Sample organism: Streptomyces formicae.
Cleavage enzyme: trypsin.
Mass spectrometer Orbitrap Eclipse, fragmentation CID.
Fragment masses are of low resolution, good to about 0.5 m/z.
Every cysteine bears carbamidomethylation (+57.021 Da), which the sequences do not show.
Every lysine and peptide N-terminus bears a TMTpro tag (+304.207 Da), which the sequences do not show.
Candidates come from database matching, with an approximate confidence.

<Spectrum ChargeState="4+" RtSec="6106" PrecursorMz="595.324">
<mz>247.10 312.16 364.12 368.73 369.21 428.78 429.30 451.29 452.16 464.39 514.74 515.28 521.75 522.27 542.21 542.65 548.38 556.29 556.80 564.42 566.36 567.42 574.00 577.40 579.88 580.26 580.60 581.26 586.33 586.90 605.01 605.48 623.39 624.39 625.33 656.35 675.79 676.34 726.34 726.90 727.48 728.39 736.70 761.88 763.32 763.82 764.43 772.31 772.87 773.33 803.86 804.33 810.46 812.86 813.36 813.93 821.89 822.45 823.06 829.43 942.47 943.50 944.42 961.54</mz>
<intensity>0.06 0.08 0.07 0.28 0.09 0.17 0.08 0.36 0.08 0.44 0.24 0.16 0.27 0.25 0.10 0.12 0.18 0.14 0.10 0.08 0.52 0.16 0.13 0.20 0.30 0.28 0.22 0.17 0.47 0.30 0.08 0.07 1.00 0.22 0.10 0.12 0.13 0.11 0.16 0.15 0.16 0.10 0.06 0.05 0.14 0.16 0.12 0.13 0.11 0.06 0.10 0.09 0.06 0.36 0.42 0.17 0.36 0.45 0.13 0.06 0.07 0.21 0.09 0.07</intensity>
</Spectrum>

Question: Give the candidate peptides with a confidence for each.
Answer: FGFAEATTDLDAVLGDK (very strong, 99%)

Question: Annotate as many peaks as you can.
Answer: 312.16 [y3(2+)], 451.29 [y1], 464.39 [b6(2+)], 548.38 [y2-H2O], 566.36 [y2], 567.42 [y2 isotope], 605.48 [y3-H2O], 623.39 [y3], 624.39 [y3 isotope], 656.35 [b3], 675.79 [y10(2+)], 726.34 [y11(2+)], 761.88 [y12(2+)], 772.31 [b12(2+)], 812.86 [b13-H2O(2+)], 821.89 [b13(2+)]